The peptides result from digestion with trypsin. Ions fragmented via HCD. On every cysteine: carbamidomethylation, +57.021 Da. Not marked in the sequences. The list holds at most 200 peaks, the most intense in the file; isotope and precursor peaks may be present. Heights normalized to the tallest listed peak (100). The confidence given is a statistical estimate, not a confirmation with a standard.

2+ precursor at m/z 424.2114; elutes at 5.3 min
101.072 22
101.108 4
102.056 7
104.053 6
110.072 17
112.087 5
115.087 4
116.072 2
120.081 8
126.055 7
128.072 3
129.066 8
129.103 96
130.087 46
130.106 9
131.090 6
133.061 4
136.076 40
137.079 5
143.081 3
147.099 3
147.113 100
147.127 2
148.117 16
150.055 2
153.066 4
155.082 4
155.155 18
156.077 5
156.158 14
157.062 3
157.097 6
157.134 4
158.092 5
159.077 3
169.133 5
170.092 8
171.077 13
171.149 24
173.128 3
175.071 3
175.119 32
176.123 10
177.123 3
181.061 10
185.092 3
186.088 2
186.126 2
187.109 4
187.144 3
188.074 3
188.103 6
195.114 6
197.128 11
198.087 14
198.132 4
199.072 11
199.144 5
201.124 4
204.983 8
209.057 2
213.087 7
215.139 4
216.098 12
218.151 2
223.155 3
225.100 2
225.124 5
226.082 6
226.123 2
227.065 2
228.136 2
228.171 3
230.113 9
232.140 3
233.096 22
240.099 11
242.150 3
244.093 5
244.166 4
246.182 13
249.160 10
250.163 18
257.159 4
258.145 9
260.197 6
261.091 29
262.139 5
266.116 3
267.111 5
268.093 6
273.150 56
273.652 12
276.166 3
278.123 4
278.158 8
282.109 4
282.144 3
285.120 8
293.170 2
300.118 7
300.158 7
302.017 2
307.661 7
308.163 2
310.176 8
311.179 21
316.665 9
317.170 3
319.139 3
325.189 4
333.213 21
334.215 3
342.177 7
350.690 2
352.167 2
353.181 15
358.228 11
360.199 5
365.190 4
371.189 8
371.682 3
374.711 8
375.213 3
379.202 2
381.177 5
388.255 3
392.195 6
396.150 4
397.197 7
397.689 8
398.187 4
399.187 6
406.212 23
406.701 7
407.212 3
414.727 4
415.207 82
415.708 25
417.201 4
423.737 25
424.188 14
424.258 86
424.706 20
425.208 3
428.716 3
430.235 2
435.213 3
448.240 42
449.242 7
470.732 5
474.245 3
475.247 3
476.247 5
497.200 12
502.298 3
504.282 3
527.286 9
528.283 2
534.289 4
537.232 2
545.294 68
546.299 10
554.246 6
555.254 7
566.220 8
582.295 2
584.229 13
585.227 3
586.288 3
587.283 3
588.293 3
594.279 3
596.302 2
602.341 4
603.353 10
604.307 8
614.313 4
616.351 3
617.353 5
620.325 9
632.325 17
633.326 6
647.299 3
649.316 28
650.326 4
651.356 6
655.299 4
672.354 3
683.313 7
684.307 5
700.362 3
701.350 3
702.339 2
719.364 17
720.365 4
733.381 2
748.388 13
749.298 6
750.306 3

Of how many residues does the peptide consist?
Number of residues: 8.

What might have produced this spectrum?
QSSPDSVK
Match confidence: 99%
Alternative assignments: none

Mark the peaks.
mz,ion
101.07,a1
101.11,K immonium
129.10,y1-H2O
130.09,y1-NH3
130.11,y1-H2O M+1
131.09,y1-NH3 M+1
147.11,y1
148.12,y1 M+1
157.06,SS-H2O internal
157.10,SP-CO internal
175.07,SS internal
185.09,SP internal
187.11,SV internal
188.10,a2
198.09,b2-H2O
199.07,b2-NH3
213.09,PD internal
216.10,b2
228.17,y2-H2O
246.18,y2
273.15,y5++
273.65,y5++ M+1
282.11,SPD-H2O internal
285.12,b3-H2O
300.12,SPD internal
307.66,y6-H2O++
308.16,y6-H2O++ M+1
316.67,y6++
317.17,y6++ M+1
333.21,y3
334.22,y3 M+1
399.19,PDSV internal
415.21,parent-H2O++
415.71,parent-H2O++ M+1
448.24,y4
449.24,y4 M+1
497.20,b5-H2O
527.29,y5-H2O
545.29,y5
546.30,y5 M+1
584.23,b6-H2O
585.23,b6-H2O M+1
614.31,y6-H2O
632.33,y6
633.33,y6 M+1
701.35,y7-H2O
719.36,y7
720.37,y7 M+1

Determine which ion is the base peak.
The annotation at m/z 147.113 is y1, which stands for the last residue (K), charge 1+.